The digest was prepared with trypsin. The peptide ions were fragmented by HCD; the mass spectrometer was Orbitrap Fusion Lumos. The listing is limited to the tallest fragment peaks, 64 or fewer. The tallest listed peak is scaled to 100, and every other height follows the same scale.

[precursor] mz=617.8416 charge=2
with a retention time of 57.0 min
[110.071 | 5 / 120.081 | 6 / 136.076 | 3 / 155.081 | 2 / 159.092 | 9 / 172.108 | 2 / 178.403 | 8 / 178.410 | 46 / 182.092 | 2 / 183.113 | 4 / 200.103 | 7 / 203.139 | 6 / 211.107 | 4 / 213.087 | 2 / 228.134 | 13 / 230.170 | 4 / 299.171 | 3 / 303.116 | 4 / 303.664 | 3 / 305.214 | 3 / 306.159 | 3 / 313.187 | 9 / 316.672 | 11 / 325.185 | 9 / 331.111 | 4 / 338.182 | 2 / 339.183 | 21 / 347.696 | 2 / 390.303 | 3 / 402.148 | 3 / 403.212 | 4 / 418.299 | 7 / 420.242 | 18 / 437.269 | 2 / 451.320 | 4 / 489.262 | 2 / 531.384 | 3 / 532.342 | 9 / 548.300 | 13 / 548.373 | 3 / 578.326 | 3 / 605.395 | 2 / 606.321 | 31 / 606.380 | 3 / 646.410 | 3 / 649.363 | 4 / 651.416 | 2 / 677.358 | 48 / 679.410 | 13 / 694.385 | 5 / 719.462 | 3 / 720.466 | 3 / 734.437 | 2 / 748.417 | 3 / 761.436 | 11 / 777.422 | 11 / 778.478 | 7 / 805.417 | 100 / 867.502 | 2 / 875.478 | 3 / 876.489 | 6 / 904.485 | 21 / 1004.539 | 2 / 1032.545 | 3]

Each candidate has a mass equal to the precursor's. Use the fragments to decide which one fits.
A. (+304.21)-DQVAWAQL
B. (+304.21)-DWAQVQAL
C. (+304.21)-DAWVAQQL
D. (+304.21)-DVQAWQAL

B

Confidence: 98%
Assigned peaks:
159.092: immonium W
172.108: int. AQ-CO
200.103: int. AQ
203.139: y2
228.134: int. QV
299.171: int. AQV
305.214: tag ion
313.187: y3-H2O
420.242: b1
578.326: a2
606.321: b2
649.363: a3
677.358: b3
777.422: a4
805.417: b4
876.489: a5
904.485: b5
1032.545: b6